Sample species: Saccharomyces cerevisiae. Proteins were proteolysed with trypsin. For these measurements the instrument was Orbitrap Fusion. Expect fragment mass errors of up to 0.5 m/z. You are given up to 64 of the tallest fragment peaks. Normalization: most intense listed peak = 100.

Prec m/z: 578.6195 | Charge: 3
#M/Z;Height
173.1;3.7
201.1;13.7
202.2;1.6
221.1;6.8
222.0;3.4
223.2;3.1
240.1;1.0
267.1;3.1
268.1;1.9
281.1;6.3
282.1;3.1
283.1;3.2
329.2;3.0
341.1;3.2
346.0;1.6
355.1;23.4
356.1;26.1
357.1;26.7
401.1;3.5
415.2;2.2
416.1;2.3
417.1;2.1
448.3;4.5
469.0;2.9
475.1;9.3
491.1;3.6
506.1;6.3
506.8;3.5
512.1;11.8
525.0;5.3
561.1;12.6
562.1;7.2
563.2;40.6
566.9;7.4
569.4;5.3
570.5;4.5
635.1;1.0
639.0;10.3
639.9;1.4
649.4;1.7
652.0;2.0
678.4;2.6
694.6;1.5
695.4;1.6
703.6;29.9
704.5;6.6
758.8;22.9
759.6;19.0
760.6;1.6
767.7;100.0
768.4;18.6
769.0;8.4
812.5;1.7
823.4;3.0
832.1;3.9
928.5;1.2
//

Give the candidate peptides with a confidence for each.
AEQEDIIEKTESVDK
How sure: confident

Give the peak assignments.
173.1 -> a2, 201.1 -> b2, 329.2 -> b3, 448.3 -> y4, 512.1 -> y13 3+, 525.0 -> y9 2+, 639.0 -> y11 2+, 678.4 -> y6, 703.6 -> y12 2+, 758.8 -> y13-H2O 2+ or y13-NH3 2+, 767.7 -> y13 2+, 832.1 -> y14 2+, 928.5 -> b8